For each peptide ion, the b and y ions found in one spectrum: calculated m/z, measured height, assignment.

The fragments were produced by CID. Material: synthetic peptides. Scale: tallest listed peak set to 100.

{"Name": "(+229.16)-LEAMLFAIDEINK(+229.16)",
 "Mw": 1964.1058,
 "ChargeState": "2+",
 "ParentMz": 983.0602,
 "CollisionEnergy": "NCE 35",
 "x": [1622.866, 1589.845, 1493.823, 1475.802, 1362.718, 1291.746, 1233.675, 1178.662, 1118.648, 1031.593, 1005.564, 960.556, 934.527, 847.472, 811.937, 787.459, 732.445, 674.374, 646.377, 603.403, 589.835, 543.334, 490.319, 472.297, 376.276, 343.254],
 "intensity": [9, 8, 10, 3, 5, 9, 26, 20, 6, 16, 18, 100, 41, 15, 6, 40, 34, 22, 1, 8, 1, 15, 6, 12, 20, 9],
 "ion": ["y12+", "b12+", "y11+", "b11+", "b10+", "y9+", "b9+", "y8+", "b8+", "y7+", "b7+", "y6+", "b6+", "y5+", "y12++", "b5+", "y4+", "b4+", "y9++", "y3+", "y8++", "b3+", "y2+", "b2+", "y1+", "b1+"]}

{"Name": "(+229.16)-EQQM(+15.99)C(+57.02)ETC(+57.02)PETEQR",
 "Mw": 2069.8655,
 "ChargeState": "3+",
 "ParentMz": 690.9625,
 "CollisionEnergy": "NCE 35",
 "x": [1312.517, 1309.515, 1152.486, 1149.484, 1051.439, 1020.441, 922.396, 919.394, 856.837, 762.365, 759.363, 728.779, 662.310, 655.261, 615.330, 575.246, 533.268, 510.724, 487.271, 460.201, 432.220, 380.185, 359.213, 303.178],
 "intensity": [18, 1, 8, 2, 8, 6, 7, 30, 2, 14, 100, 7, 5, 26, 6, 6, 20, 11, 7, 22, 12, 18, 3, 12],
 "ion": ["b8+", "y10+", "b7+", "y9+", "b6+", "y8+", "b5+", "y7+", "y13++", "b4+", "y6+", "y11++", "y5+", "y10++", "b3+", "y9++", "y4+", "y8++", "b2+", "y7++", "y3+", "y6++", "b1+", "y2+"]}

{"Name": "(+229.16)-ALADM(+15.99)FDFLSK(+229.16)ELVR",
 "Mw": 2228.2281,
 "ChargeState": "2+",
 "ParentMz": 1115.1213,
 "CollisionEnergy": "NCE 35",
 "x": [1956.055, 1929.035, 1842.971, 1815.951, 1744.914, 1713.929, 1629.887, 1482.852, 1356.671, 1335.783, 1269.639, 1220.756, 1156.555, 1073.688, 1028.065, 1009.486, 978.531, 965.021, 960.604, 921.989, 908.479, 894.459, 873.572, 872.961, 857.468, 815.447, 747.391, 741.930, 668.395, 610.882, 600.355, 516.314, 485.328, 414.291, 387.271],
 "intensity": [4, 5, 5, 7, 10, 2, 34, 13, 3, 9, 7, 100, 5, 34, 11, 52, 3, 5, 15, 3, 5, 9, 8, 2, 1, 41, 4, 2, 1, 14, 59, 4, 8, 12, 7],
 "ion": ["b13+", "y14+", "b12+", "y13+", "y12+", "b11+", "y11+", "y10+", "b10+", "y9+", "b9+", "y8+", "b8+", "y7+", "b14++", "b7+", "b13++", "y14++", "y6+", "b12++", "y13++", "b6+", "y5+", "y12++", "b11++", "y11++", "b5+", "y10++", "y9++", "y8++", "b4+", "y4+", "b3+", "b2+", "y3+"]}

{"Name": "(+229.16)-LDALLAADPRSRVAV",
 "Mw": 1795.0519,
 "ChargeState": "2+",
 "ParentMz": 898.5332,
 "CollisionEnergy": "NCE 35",
 "x": [1338.785, 1154.664, 1041.580, 1012.588, 897.561, 839.994, 826.524, 804.475, 784.479, 755.486, 754.941, 727.410, 669.896, 642.402, 531.325, 529.318, 458.281, 392.743, 343.254],
 "intensity": [4, 1, 1, 90, 2, 3, 13, 1, 100, 14, 3, 2, 7, 10, 2, 5, 10, 5, 2],
 "ion": ["y13+", "y11+", "y10+", "b8+", "b7+", "b14++", "b6+", "b13++", "y7+", "b5+", "b12++", "y14++", "y13++", "b4+", "y5+", "b3+", "b2+", "y7++", "b1+"]}

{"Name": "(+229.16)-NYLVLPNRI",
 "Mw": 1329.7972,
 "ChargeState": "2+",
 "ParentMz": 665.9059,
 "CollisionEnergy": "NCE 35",
 "x": [1043.609, 987.599, 832.513, 824.535, 719.429, 711.451, 620.361, 612.383, 600.359, 507.276, 499.299, 344.213, 288.203],
 "intensity": [7, 34, 100, 35, 80, 37, 47, 36, 71, 32, 41, 19, 2],
 "ion": ["b7+", "y8+", "b5+", "y7+", "b4+", "y6+", "b3+", "y5+", "b8++", "b2+", "y4+", "b1+", "y2+"]}

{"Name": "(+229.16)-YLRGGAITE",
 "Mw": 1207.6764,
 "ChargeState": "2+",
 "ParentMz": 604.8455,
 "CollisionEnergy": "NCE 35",
 "x": [1061.630, 960.583, 847.499, 816.457, 776.462, 719.440, 703.373, 662.419, 547.272, 531.319, 506.318, 490.251, 480.795, 433.229, 424.253, 393.234, 388.734, 362.192, 360.224, 352.190, 249.108],
 "intensity": [4, 22, 10, 19, 2, 2, 7, 10, 5, 100, 11, 11, 49, 2, 16, 12, 5, 1, 4, 5, 26],
 "ion": ["b8+", "b7+", "b6+", "y8+", "b5+", "b4+", "y7+", "b3+", "y6+", "b8++", "b2+", "y5+", "b7++", "y4+", "b6++", "b1+", "b5++", "y3+", "b4++", "y7++", "y2+"]}

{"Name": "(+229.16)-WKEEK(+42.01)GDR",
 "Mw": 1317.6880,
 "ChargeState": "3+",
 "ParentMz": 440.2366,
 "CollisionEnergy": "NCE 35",
 "x": [903.453, 802.430, 775.358, 673.387, 646.315, 572.795, 544.344, 517.273, 515.282, 486.771, 452.230, 416.250, 401.718, 388.183, 347.167, 337.197, 323.661, 290.146, 272.676, 259.140, 175.119],
 "intensity": [1, 6, 7, 9, 30, 100, 34, 47, 9, 18, 6, 30, 25, 11, 57, 27, 9, 5, 5, 11, 38],
 "ion": ["y7+", "b4+", "y6+", "b3+", "y5+", "b7++", "b2+", "y4+", "b6++", "b5++", "y7++", "b1+", "b4++", "y6++", "y3+", "b3++", "y5++", "y2+", "b2++", "y4++", "y1+"]}

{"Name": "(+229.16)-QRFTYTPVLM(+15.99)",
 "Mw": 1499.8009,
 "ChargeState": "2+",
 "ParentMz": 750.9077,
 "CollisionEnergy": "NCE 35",
 "x": [1335.762, 1222.678, 1026.557, 925.509, 668.385, 611.843, 576.306, 562.309, 514.330, 475.258, 279.137],
 "intensity": [10, 20, 33, 10, 100, 83, 7, 33, 10, 30, 10],
 "ion": ["b9+", "b8+", "b6+", "b5+", "b9++", "b8++", "y5+", "b7++", "b2+", "y4+", "y2+"]}

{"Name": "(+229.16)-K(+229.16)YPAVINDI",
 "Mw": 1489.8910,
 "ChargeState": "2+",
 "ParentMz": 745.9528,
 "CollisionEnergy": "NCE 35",
 "x": [1130.734, 1017.650, 918.581, 904.477, 750.491, 680.405, 622.892, 587.428, 573.324, 565.871, 509.328, 474.256, 459.794, 361.172],
 "intensity": [8, 12, 6, 4, 8, 100, 27, 12, 1, 28, 49, 1, 24, 1],
 "ion": ["b6+", "b5+", "b4+", "y8+", "b2+", "b8++", "b7++", "b1+", "y5+", "b6++", "b5++", "y4+", "b4++", "y3+"]}

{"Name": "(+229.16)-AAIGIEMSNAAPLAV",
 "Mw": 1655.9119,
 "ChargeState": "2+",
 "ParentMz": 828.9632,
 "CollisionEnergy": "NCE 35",
 "x": [1356.719, 1258.666, 1187.629, 1172.598, 1116.592, 1002.492, 915.517, 873.450, 784.477, 742.409, 655.377, 542.350, 541.334, 485.328, 470.297, 399.260, 372.244, 301.207],
 "intensity": [1, 100, 15, 2, 2, 4, 4, 1, 6, 4, 10, 2, 5, 2, 7, 37, 1, 3],
 "ion": ["y14+", "b11+", "b10+", "y12+", "b9+", "y10+", "b7+", "y9+", "b6+", "y8+", "y7+", "b4+", "y6+", "b3+", "y5+", "y4+", "b2+", "b1+"]}

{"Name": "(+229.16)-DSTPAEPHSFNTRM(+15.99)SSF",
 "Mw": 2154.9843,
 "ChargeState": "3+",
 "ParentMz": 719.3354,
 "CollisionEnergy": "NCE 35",
 "x": [1092.478, 1005.446, 927.462, 906.404, 858.377, 835.410, 830.409, 812.365, 744.334, 706.836, 701.367, 663.798, 649.814, 643.287, 615.272, 576.280, 533.277, 345.197],
 "intensity": [18, 9, 4, 31, 7, 7, 100, 4, 2, 2, 16, 58, 2, 9, 2, 9, 27, 4],
 "ion": ["y9+", "y8+", "b7+", "y16++", "y7+", "b13++", "b6+", "y14++", "y6+", "b11++", "b5+", "y11++", "b10++", "y5+", "y10++", "b9++", "b3+", "b1+"]}

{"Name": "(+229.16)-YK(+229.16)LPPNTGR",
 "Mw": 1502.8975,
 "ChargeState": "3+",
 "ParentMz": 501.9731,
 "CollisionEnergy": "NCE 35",
 "x": [863.576, 754.421, 750.491, 665.400, 641.337, 636.889, 586.366, 556.343, 544.284, 529.344, 480.818, 447.231, 432.291, 393.234, 377.714, 375.749, 333.188, 321.172, 272.646, 232.140, 175.119],
 "intensity": [8, 9, 3, 52, 59, 27, 46, 19, 20, 2, 58, 3, 100, 7, 3, 37, 2, 9, 1, 2, 10],
 "ion": ["b3+", "y7+", "b2+", "b8++", "y6+", "b7++", "b6++", "y8++", "y5+", "b5++", "b4++", "y4+", "b3++", "b1+", "y7++", "b2++", "y3+", "y6++", "y5++", "y2+", "y1+"]}

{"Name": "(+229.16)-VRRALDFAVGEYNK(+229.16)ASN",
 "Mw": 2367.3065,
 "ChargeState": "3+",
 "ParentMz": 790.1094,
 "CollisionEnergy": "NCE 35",
 "x": [1428.732, 1314.784, 1281.664, 1210.627, 1111.558, 1075.118, 1054.537, 1039.599, 1020.545, 942.494, 940.589, 925.494, 864.444, 860.970, 828.925, 803.949, 772.383, 762.431, 722.417, 714.870, 712.478, 657.896, 648.388, 641.441, 629.385, 605.817, 579.851, 556.283, 544.332, 527.772, 485.340, 470.798, 463.251, 413.285, 356.743, 329.239, 321.224],
 "intensity": [19, 2, 2, 3, 9, 1, 3, 2, 2, 5, 5, 9, 8, 3, 2, 4, 33, 13, 30, 3, 4, 12, 5, 2, 15, 1, 6, 7, 13, 3, 2, 100, 2, 13, 2, 1, 3],
 "ion": ["y11+", "b10+", "y10+", "y9+", "y8+", "b15++", "y7+", "b14++", "y16++", "y15++", "b6+", "y6+", "y14++", "b13++", "y13++", "b12++", "y12++", "y5+", "b11++", "y11++", "b4+", "b10++", "y4+", "b3+", "b9++", "y9++", "b8++", "y8++", "b7++", "y7++", "b2+", "b6++", "y6++", "b5++", "b4++", "b1+", "b3++"]}

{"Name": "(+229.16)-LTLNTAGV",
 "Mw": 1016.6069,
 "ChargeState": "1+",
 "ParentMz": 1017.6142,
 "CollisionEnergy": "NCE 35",
 "x": [900.535, 843.514, 772.477, 675.367, 671.429, 574.320, 557.386, 461.235, 444.302, 343.254],
 "intensity": [91, 100, 72, 12, 67, 2, 35, 1, 24, 13],
 "ion": ["b7+", "b6+", "b5+", "y7+", "b4+", "y6+", "b3+", "y5+", "b2+", "b1+"]}